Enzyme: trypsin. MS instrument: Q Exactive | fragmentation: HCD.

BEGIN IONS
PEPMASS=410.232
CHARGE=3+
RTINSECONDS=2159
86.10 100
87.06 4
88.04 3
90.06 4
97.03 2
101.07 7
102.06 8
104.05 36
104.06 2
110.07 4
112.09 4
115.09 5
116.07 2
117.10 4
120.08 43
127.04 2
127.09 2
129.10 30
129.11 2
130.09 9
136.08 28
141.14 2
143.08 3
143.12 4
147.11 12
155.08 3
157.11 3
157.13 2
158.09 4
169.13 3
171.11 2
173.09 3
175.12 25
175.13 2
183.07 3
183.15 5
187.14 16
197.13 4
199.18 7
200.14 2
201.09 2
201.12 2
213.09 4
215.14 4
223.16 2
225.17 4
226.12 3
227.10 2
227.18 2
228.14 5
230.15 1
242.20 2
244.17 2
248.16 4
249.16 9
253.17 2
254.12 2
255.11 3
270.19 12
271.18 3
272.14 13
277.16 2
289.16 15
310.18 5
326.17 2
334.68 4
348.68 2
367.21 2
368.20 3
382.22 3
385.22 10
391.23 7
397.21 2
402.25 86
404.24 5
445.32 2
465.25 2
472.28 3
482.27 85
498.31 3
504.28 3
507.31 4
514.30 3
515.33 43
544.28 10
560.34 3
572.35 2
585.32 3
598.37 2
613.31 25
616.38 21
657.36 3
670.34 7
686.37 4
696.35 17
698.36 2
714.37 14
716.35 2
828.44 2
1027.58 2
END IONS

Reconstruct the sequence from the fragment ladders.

The precursor at m/z 410.232 with charge 3+ has a neutral mass of 1227.674 Da.

Here is the y series, read from the C-terminus and starting from water plus a proton (19.018):
y1 175.12: +156.10 = R
y2 289.16: +114.04 = N
y3 402.25: +113.09 = L/I
y4 515.33: +113.08 = L/I
y5 616.38: +101.05 = T
Delta mass, final y ion to intact peptide (MH+): 612.30 = a gap of unknown composition

Starting from a proton (1.007), the b series reads from the N-terminus:
b2 270.19: +269.18 = a gap, perhaps L/I + R
b4 482.27: +212.08 = a gap, perhaps D + P
b5 613.31: +131.04 = M
b6 714.37: +101.06 = T

What the steps support is <269.18><212.08>MTLLNR; they leave the rest open. Read L as L or I.

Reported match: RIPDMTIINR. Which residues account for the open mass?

Gap 269.18 -> RI (269.185)
Gap 212.08 -> PD (212.080)
Total: 1227.676 Da calculated, 1227.674 Da from the precursor.

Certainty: 0.85
Could also be: RIPDMTLINR, probability 0.10
Assigned peaks (first sequence): 86.10 is imm(L/I), 87.06 is imm(N), 88.04 is imm(D), 104.05 is imm(M), 112.09 is imm(R-NH3), 127.09 is b2-NH3++, 129.11 is a1, 157.11 is y1-H2O, 158.09 is y1-NH3, 175.12 is y1, 187.14 is int(TI-CO), 197.13 is int(TI-H2O), 199.18 is int(II-CO), 200.14 is int(IN-CO), 213.09 is int(PD), 215.14 is int(TI), 227.18 is int(II), 228.14 is int(IN), 242.20 is a2, 253.17 is b2-NH3, 270.19 is b2, 272.14 is y2-NH3, 289.16 is y2, 326.17 is int(IPD), 348.68 is b6-H2O++, 385.22 is y3-NH3, 402.25 is y3, 482.27 is b4, 498.31 is y4-NH3, 515.33 is y4, 585.32 is a5, 598.37 is y5-H2O, 613.31 is b5, 616.38 is y5, 686.37 is a6, 696.35 is b6-H2O, 714.37 is b6